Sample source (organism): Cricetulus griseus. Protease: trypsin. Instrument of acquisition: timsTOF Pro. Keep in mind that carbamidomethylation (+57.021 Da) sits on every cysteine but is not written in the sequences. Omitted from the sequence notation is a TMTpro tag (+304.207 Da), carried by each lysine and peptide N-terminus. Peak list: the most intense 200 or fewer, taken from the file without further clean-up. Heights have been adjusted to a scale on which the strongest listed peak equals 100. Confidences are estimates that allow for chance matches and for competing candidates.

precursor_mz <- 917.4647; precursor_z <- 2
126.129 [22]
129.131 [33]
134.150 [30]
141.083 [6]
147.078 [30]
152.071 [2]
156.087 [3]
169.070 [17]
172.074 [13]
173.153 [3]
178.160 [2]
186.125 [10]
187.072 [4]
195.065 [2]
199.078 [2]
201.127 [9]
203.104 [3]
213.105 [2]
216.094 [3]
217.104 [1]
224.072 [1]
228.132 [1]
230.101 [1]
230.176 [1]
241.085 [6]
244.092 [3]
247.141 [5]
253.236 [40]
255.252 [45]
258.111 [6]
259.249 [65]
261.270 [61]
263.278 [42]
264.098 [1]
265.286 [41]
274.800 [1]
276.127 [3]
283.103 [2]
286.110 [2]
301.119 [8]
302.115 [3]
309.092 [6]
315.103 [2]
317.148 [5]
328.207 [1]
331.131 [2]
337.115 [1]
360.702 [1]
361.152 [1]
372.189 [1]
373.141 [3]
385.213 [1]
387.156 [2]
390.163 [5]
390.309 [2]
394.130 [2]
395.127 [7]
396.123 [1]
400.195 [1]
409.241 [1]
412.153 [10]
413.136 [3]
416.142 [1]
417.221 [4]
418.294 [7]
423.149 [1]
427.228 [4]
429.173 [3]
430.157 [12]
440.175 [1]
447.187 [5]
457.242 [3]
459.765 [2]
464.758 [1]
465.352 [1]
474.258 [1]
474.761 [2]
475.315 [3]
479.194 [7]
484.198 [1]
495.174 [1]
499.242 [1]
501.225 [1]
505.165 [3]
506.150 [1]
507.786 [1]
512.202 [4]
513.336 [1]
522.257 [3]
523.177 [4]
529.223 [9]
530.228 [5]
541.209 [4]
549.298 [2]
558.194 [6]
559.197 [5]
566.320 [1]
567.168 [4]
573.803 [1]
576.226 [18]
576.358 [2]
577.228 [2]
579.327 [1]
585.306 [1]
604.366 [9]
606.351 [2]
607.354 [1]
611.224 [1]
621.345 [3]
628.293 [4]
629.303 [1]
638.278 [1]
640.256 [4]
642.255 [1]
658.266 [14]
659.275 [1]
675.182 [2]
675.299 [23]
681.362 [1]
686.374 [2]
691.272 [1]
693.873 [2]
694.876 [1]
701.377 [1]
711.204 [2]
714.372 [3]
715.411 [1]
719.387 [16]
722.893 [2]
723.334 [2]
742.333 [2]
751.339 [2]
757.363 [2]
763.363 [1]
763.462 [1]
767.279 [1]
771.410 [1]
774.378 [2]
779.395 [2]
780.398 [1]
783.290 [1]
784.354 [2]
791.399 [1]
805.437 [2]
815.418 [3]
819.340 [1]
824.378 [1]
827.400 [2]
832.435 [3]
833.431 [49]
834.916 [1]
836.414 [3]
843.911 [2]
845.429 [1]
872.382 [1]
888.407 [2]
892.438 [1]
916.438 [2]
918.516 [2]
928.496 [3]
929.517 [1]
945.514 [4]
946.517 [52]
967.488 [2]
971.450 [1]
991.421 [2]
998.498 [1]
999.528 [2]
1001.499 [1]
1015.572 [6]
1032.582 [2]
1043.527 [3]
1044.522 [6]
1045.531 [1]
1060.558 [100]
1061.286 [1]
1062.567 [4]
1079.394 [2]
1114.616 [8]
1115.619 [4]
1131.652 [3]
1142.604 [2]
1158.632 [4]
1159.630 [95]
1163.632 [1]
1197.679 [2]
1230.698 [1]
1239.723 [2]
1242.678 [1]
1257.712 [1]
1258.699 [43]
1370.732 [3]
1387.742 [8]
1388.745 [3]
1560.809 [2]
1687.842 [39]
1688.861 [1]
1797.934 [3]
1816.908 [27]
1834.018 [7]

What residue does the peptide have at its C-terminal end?
Glutamine, symbol Q.

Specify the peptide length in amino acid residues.
Its length is 14 residues.

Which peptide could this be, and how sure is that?
LGEDNINVVEGNEQ (high, 99%)

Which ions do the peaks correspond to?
{"126.129": "tag reporter", "129.131": "tag reporter", "134.150": "tag reporter", "147.078": "y1", "187.072": "internal GE", "244.092": "internal NE", "258.111": "y2-H2O", "373.141": "y3-NH3", "390.163": "y3", "390.309": "a1", "416.142": "internal GEDN", "418.294": "b1", "429.173": "y4-H2O", "430.157": "y4-NH3", "447.187": "y4", "475.315": "b2", "576.226": "y5", "576.358": "a3", "577.228": "y5 iso1", "604.366": "b3", "658.266": "y6-NH3", "659.275": "y6-NH3 iso1", "675.299": "y6", "701.377": "b4-H2O", "719.387": "b4", "774.378": "y7", "805.437": "a5", "815.418": "b5-H2O", "833.431": "b5", "888.407": "y8", "928.496": "b6-H2O", "946.517": "b6", "1001.499": "y9", "1043.527": "b7-NH3", "1060.558": "b7", "1142.604": "b8-NH3", "1159.630": "b8", "1230.698": "a9", "1258.699": "b9", "1370.732": "b10-NH3", "1387.742": "b10", "1388.745": "b10 iso1", "1687.842": "b13"}

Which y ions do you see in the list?
y1, y3, y4, y5, y6, y7, y8 and y9.

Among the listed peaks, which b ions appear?
b1, b2, b3, b4, b5, b6, b7, b8, b9, b10 and b13.